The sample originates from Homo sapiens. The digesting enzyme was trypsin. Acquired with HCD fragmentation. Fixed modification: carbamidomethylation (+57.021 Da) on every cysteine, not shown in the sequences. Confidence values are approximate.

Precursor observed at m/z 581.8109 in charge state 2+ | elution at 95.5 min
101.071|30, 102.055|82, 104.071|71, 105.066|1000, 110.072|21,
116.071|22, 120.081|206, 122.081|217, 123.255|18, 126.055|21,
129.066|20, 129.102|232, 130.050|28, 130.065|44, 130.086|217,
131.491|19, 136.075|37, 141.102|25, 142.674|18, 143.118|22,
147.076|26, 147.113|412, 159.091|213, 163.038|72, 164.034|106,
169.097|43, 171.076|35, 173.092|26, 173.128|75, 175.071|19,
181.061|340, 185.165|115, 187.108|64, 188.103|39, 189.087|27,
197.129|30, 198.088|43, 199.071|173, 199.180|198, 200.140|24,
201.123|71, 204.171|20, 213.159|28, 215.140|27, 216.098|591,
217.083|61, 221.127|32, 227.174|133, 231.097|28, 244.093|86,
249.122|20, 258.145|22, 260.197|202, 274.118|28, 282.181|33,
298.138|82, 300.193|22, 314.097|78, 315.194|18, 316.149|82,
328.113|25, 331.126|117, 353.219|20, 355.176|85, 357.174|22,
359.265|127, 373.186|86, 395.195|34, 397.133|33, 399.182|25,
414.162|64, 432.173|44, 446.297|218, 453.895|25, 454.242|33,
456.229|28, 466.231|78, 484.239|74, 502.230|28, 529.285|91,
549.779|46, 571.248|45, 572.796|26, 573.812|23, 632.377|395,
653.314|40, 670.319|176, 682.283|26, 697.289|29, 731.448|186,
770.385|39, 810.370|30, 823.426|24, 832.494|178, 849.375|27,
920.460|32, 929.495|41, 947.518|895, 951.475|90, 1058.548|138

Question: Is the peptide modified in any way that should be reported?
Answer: Yes, it has deamidation on N3.

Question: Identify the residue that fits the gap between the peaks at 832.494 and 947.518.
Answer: The step is 115.024; asparagine (N) with deamidation has residue mass 115.027 and matches it.

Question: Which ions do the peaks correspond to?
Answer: 147.113 = y1; 260.197 = y2; 359.265 = y3; 446.297 = y4; 632.377 = y5; 731.448 = y6; 832.494 = y7; 947.518 = y8; 216.098 = b2; 331.126 = b3; 432.173 = b4; 129.102 = y1-H2O; 130.086 = y1-NH3; 1058.548 = y9-NH3; 529.285 = y9-H2O++; 198.088 = b2-H2O; 199.071 = b2-NH3; 314.097 = b3-NH3; 414.162 = b4-H2O; 188.103 = a2; 169.097 = internal SV-H2O; 173.128 = internal TV-CO; 185.165 = internal VI-CO; 187.108 = internal SV; 189.087 = internal N(+0.98)T-CO; 201.123 = internal TV; 213.159 = internal VI; 217.083 = internal N(+0.98)T; 244.093 = internal QN(+0.98); 274.118 = internal WS; 282.181 = internal SVI-H2O; 298.138 = internal N(+0.98)TV-H2O; 300.193 = internal SVI; 316.149 = internal N(+0.98)TV; 355.176 = internal VWS-H2O; 373.186 = internal VWS; 502.230 = internal N(+0.98)TVW; 101.071 = imm(Q); 159.091 = imm(W)

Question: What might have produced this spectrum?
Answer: SQN(+0.98)TVWSVIK
Probability correct: 99%